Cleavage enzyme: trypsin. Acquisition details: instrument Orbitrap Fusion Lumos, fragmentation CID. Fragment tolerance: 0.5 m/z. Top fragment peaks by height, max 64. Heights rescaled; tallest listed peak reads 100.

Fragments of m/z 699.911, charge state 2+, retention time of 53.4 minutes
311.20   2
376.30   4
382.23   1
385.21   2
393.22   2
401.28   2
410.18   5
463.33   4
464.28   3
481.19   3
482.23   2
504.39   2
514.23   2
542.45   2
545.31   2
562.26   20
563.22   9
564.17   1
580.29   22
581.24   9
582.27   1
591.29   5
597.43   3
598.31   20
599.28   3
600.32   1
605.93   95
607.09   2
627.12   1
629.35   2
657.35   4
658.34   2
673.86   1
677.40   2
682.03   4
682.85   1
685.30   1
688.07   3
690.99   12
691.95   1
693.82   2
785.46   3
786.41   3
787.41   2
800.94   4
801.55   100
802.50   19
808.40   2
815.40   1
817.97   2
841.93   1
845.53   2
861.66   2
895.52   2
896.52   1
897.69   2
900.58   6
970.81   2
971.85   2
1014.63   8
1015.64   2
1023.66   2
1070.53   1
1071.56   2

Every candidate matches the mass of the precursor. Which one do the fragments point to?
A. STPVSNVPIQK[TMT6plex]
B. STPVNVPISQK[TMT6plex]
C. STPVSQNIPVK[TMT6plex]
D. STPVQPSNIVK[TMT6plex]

Select B (STPVNVPISQK[TMT6plex]).

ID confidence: confident, 99%
Matched peaks: {"y1": 376.30, "b5-18": 481.19, "b6-18": 580.29, "b6-18 M+1": 581.24, "y3": 591.29, "b6": 598.31, "b6 M+1": 599.28, "y9^2": 605.93, "b7-18": 677.40, "p-18^2": 690.99, "y5": 801.55, "y5 M+1": 802.50, "y6": 900.58, "y7": 1014.63, "y7 M+1": 1015.64}